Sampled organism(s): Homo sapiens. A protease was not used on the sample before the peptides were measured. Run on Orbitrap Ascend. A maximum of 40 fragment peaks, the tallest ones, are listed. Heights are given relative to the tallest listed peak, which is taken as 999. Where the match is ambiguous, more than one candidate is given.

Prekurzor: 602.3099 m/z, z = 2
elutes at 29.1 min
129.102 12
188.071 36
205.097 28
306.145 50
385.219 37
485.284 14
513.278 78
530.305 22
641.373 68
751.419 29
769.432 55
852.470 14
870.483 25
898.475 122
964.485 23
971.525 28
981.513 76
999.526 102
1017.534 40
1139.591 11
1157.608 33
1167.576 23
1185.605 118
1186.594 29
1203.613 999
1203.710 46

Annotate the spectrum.
205.097 = y1; 306.145 = y2; 385.219 = b3; 513.278 = b4; 641.373 = b5; 769.432 = b6; 898.475 = b7; 999.526 = b8; 751.419 = b6-H2O; 981.513 = b8-H2O; 485.284 = a4; 870.483 = a7; 971.525 = a8; 1203.613 = prec

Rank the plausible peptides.
REVQKQETW
Match confidence: very strong, 99%